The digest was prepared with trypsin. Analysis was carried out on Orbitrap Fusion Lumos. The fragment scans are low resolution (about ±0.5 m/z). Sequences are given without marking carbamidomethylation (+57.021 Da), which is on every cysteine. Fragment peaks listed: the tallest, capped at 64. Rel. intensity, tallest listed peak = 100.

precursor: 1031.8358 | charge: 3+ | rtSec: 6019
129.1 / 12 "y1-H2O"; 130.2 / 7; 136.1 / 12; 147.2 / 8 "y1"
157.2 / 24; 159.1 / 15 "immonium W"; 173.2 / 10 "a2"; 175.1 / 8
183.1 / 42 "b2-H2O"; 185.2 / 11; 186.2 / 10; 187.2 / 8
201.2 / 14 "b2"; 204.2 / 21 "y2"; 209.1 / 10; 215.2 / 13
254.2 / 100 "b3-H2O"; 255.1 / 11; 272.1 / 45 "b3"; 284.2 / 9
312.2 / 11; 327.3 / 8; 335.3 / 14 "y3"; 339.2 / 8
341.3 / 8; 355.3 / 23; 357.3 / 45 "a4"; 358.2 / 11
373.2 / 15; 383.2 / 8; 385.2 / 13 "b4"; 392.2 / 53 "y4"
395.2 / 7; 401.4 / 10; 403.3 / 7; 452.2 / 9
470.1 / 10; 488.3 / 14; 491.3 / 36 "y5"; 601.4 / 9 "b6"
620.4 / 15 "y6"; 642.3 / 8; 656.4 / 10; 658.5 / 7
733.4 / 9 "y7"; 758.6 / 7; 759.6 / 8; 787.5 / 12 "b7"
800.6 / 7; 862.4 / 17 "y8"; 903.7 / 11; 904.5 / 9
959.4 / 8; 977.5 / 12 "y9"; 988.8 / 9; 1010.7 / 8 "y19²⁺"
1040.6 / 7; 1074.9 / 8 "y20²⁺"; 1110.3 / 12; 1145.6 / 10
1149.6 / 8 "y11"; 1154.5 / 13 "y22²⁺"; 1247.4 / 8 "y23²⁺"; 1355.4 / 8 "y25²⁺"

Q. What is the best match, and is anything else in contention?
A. LSAITDWSAENVHHAIQATADELEVGMGK
Conf.: very strong